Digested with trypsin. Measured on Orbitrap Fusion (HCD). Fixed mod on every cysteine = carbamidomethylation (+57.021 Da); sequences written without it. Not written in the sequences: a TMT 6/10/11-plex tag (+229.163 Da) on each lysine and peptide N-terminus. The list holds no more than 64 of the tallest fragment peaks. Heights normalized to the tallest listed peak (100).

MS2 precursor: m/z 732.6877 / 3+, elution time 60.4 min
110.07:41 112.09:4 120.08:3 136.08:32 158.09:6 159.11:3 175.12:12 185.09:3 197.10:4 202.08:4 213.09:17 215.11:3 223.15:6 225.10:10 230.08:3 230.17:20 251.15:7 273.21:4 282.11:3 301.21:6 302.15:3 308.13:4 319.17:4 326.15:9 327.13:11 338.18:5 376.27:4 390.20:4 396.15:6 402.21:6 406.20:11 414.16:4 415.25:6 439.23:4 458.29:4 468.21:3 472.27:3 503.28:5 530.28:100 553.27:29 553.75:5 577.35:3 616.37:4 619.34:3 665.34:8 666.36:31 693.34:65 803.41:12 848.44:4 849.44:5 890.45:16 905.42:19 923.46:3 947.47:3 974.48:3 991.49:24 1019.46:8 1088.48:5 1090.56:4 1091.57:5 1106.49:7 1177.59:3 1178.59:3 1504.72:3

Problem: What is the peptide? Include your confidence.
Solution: ANDYPDNSVTSHLFSSGR
Probability: 99%
Competing matches: none close

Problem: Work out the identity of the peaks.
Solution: Imm-H (110.07) | Imm-R-NH3 (112.09) | Imm-F (120.08) | Imm-Y (136.08) | y1-NH3+ (158.09) | y1+ (175.12) | internal PD-CO (185.09) | internal SH-CO (197.10) | internal NS (202.08) | internal PD (213.09) | y2-NH3+ (215.11) | internal HL-CO (223.15) | internal SH (225.10) | internal ND (230.08) | cleaved tag (230.17) | internal HL (251.15) | a1+ (273.21) | b1+ (301.21) | y3-NH3+ (302.15) | internal TSH-H2O (308.13) | y3+ (319.17) | internal TSH (326.15) | internal PDN (327.13) | internal SHL (338.18) | y7++ (402.21) | y4+ (406.20) | internal PDNS (414.16) | b2+ (415.25) | internal TSHL (439.23) | b3+ (530.28) | y5+ (553.27) | a4+ (665.34) | y6+ (666.36) | b4+ (693.34) | y7+ (803.41) | y8+ (890.45) | b6+ (905.42) | y9+ (991.49) | b7+ (1019.46) | b8-H2O+ (1088.48) | y10+ (1090.56) | y10+ iso1 (1091.57) | b8+ (1106.49) | y11+ (1177.59) | y11+ iso1 (1178.59)